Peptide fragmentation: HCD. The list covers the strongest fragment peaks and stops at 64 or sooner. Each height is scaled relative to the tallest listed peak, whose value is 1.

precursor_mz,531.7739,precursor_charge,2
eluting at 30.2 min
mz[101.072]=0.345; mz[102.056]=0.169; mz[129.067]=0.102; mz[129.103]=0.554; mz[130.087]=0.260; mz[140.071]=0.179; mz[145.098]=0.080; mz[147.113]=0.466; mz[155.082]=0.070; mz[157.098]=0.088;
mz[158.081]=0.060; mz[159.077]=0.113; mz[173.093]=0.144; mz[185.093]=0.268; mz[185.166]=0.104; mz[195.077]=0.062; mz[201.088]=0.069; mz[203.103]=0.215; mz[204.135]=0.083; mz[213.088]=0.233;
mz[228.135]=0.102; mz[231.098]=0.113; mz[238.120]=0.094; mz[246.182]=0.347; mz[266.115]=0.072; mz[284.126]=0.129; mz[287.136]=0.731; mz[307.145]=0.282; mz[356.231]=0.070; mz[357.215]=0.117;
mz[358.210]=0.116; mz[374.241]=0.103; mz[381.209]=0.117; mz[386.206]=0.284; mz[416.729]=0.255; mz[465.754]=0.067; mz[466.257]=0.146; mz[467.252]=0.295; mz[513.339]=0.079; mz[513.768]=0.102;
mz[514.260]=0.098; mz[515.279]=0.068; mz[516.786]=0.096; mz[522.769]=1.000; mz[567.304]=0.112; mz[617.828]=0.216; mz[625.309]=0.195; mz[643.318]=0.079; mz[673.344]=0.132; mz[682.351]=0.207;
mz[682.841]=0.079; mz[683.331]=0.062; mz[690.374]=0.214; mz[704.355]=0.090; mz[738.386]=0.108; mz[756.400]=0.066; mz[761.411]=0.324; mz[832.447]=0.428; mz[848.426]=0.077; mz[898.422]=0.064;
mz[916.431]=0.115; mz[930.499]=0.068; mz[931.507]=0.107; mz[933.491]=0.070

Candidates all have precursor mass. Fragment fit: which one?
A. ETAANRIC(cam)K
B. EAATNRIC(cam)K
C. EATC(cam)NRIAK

Result: A, ETAANRIC(cam)K.

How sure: confident
Assigned peaks:
147.113 → y1
307.145 → y2
690.374 → y5
761.411 → y6
381.209 → y6^2+
832.447 → y7
416.729 → y7^2+
933.491 → y8
467.252 → y8^2+
231.098 → b2
643.318 → b6
756.400 → b7
916.431 → b8
129.103 → y1-H2O
130.087 → y1-NH3
673.344 → y5-NH3
213.088 → b2-H2O
284.126 → b3-H2O
625.309 → b6-H2O
738.386 → b7-H2O
898.422 → b8-H2O
102.056 → a1
203.103 → a2
522.769 → p-H2O^2+
145.098 → internal TA-CO
155.082 → internal TA-H2O
173.093 → internal TA